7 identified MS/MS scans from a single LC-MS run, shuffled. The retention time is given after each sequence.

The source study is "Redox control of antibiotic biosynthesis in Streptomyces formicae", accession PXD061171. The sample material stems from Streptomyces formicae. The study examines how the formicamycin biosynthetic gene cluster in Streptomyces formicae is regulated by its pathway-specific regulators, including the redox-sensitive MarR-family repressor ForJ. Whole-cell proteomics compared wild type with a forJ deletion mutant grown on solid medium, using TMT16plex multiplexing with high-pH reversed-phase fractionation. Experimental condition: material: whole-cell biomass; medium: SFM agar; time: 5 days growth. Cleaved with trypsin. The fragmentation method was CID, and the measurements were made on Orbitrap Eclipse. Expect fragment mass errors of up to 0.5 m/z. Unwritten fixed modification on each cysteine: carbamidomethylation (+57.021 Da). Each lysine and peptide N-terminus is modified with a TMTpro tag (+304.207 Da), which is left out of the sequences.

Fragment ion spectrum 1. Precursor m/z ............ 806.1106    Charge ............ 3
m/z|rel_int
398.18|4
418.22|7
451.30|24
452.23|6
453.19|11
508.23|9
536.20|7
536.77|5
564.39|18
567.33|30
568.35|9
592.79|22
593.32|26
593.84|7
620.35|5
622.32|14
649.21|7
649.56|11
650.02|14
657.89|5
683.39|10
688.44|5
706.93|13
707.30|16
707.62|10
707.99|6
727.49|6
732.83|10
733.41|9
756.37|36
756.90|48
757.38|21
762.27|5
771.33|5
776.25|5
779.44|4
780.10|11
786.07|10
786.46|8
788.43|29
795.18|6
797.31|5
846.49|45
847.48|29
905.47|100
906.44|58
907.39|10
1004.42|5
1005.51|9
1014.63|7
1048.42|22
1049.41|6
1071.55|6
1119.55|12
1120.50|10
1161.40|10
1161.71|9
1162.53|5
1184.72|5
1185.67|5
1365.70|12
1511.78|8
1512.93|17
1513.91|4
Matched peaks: b1 418.22; y9(2+) 453.19; y5 508.23; y6 622.32; b9(2+) 649.56; b10(2+) 707.30; b3 733.41; b11(2+) 756.90; y16(2+) 786.07; b4 846.49; b4 isotope 847.48; y9 905.47; y9 isotope 906.44; y10 1004.42; b6 1014.63; b7 1071.55; y11 1119.55; y11 isotope 1120.50; b8 1184.72; b11 1511.78
Proposed sequence: LWEIPAGLLDVPGENPLHAA (0.99)
Recorded at 108.3 min

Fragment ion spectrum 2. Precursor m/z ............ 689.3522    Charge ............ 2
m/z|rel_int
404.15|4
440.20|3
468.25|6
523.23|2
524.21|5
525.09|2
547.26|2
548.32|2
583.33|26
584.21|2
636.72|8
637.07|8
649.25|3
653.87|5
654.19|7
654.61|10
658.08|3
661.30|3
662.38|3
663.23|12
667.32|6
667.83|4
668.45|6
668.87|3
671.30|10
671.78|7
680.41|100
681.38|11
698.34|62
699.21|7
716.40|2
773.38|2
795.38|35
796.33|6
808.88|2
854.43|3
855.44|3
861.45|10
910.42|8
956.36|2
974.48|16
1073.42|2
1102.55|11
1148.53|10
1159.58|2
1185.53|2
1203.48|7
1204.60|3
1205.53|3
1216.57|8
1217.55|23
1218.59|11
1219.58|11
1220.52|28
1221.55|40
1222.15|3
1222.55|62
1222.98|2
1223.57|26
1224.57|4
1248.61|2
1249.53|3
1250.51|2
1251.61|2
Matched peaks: y3 404.15; a1 440.20; b1 468.25; b2 583.33; b2 isotope 584.21; b3 698.34; b3 isotope 699.21; y6 795.38; y6 isotope 796.33; b4 861.45; y7 910.42; b5 974.48; b6 1102.55; b7-18 1185.53; b7 1203.48; b7 isotope 1204.60
Proposed sequence: YDDYLQTR (0.99)
Recorded at 58.0 min

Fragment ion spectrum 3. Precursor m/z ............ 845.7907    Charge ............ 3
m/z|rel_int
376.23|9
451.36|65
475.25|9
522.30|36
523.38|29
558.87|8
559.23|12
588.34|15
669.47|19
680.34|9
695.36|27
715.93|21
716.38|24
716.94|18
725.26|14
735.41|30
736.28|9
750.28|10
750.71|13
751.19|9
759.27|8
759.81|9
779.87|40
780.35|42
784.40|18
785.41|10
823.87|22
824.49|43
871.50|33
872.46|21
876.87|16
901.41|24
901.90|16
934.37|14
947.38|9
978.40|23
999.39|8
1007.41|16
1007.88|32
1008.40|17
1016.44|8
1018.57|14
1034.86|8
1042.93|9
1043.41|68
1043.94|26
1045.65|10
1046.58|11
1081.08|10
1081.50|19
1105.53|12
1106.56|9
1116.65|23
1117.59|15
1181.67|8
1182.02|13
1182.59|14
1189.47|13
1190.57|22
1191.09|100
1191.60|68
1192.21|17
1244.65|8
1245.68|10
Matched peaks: b1 376.23; y1 451.36; b2 475.25; y2 522.30; b9(2+) 558.87; b3 588.34; y3 669.47; b11(2+) 680.34; b12(2+) 716.38; b13(2+) 759.27; y4 784.40; y4 isotope 785.41; y5 871.50; y5 isotope 872.46; b17(2+) 1007.88; y6 1018.57; b18(2+) 1043.41; b8 1045.65; y7 1105.53; y7 isotope 1106.56; b9 1116.65; b9 isotope 1117.59; b10 1244.65
Proposed sequence: AVLTGGELAQDASFSDFAK (0.99)
Recorded at 86.6 min

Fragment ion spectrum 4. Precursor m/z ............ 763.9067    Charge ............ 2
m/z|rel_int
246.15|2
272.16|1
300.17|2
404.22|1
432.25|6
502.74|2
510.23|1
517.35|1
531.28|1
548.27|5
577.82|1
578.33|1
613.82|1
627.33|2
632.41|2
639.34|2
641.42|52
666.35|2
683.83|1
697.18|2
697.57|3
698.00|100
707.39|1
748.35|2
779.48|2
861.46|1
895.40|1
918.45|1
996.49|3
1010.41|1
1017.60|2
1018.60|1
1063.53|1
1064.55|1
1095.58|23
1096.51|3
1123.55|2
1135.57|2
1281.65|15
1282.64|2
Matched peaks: y2 246.15; y3 432.25; y4 531.28; b3 632.41; y6 748.35; b4 779.48; b6 996.49; b7 1095.58; b7 isotope 1096.51; b8 1281.65; b8 isotope 1282.64
Proposed sequence: VLDFGCVWIN (0.99)
Recorded at 104.3 min

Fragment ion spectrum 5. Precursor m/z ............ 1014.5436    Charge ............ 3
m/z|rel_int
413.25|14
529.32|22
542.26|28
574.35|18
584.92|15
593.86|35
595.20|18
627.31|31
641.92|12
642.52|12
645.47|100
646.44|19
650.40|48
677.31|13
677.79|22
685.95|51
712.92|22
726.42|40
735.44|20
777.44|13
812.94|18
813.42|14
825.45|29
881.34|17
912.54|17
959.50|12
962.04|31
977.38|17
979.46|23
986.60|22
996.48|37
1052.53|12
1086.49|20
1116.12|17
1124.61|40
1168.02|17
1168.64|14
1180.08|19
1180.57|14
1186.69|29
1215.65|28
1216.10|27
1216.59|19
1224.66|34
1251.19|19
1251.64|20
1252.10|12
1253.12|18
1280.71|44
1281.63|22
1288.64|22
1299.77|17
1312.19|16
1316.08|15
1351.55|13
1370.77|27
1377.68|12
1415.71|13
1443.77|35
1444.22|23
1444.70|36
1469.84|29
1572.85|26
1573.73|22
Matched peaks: y8(2+) 413.25; b3 574.35; b9(2+) 593.86; y6 627.31; b4 645.47; b4 isotope 646.44; b10(2+) 650.40; b11(2+) or y20(3+) 685.95; y7 726.42; y8 825.45; b16(2+) 959.50; b7 986.60; b18(2+) 1052.53; y21(2+) 1086.49; y11 1124.61; b9-18 1168.64; b9 1186.69; b22(2+) 1251.64; y13 1280.71; y13 isotope 1281.63; b10 1299.77; b11 1370.77; y14 1443.77; b12 1469.84; y15 1572.85; y15 isotope 1573.73
Proposed sequence: GVLAPEDAELAVEYGVDALVVSNHGGR (0.90)
Recorded at 104.5 min

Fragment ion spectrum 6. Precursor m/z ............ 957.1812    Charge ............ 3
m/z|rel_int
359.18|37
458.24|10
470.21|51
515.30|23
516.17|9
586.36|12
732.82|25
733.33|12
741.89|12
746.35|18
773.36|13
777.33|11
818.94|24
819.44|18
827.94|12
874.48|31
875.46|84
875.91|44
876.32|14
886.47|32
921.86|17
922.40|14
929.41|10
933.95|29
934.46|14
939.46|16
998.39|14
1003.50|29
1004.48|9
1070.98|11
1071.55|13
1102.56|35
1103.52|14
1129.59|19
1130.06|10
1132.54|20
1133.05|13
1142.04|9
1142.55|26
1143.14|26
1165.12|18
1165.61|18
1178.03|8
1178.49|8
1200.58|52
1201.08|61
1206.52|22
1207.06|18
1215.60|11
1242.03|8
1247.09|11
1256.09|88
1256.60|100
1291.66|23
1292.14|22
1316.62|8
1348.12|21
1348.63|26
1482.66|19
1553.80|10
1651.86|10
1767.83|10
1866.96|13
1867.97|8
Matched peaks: y3 359.18; y4 458.24; y5 515.30; y5 isotope 516.17; y6 586.36; y14-18(2+) or b11(2+) 741.89; y7 746.35; b12(2+) 777.33; b13-18(2+) 818.94; b13(2+) 827.94; y8 874.48; b6 875.46; b15(2+) 933.95; b16(2+) or y18(2+) 998.39; y9 1003.50; y9 isotope 1004.48; y10 1102.56; y10 isotope 1103.52; b18(2+) 1142.55; b19(2+) 1178.49; b20(2+) 1206.52; y11 1215.60; b21-18(2+) 1247.09; b21(2+) 1256.60; b22(2+) 1291.66; y12 1316.62; b23(2+) 1348.63; b11 1482.66; b12 1553.80; b14 1767.83; b15 1866.96; b15 isotope 1867.97
Proposed sequence: TTGTPLTYETLATLVEQCAGVALR (0.99)
Recorded at 107.1 min

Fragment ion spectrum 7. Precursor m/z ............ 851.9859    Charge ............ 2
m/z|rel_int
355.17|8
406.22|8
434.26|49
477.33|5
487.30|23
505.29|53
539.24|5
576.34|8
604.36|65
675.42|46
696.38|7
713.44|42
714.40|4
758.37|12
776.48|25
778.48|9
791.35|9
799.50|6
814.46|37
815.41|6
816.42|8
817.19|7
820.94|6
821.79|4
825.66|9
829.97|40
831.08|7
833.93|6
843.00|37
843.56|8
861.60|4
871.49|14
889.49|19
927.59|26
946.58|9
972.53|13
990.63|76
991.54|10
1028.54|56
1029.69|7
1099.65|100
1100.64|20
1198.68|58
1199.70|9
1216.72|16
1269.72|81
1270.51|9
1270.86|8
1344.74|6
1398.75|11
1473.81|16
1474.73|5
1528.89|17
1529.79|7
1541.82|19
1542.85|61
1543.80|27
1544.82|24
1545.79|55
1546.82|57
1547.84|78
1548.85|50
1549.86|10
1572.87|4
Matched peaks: a1 406.22; b1 434.26; a2 477.33; y4 or b2-18 487.30; b2 505.29; a3 576.34; b3 604.36; b4 675.42; y6-17 696.38; y6 713.44; y6 isotope 714.40; b5-18 758.37; b5 776.48; y7 814.46; y7 isotope 815.41; parent-18(2+) 843.00; a6 861.60; b6-18 871.49; b6 889.49; y8 927.59; b7-18 972.53; b7 990.63; b7 isotope 991.54; y9 1028.54; y9 isotope 1029.69; y10 1099.65; y10 isotope 1100.64; y11 1198.68; y11 isotope 1199.70; b9 1216.72; y12 1269.72; b10 1344.74; b12 1528.89; b12 isotope 1529.79
Proposed sequence: EAVATLTPEQLAR (0.99)
Recorded at 68.7 min